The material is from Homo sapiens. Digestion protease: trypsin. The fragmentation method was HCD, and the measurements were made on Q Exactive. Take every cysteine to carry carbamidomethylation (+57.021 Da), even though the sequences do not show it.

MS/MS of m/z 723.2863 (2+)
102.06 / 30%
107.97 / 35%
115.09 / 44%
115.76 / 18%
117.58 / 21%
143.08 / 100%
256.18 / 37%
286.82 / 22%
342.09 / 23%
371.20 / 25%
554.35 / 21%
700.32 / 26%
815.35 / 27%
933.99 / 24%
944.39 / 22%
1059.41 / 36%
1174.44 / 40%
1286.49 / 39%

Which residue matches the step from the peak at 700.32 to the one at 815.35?
Gap 115.03: aspartate (D), residue mass 115.03.

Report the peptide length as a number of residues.
It has 13 residues.

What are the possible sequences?
AAEDDEDDDVDTK(+8)
Confidence: 99%

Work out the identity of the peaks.
ion	m/z
y2	256.18
y3	371.20
y6	700.32
y7	815.35
y8	944.39
y9	1059.41
y10	1174.44
b2	143.08
y11-17	1286.49
a2	115.09
imm. E	102.06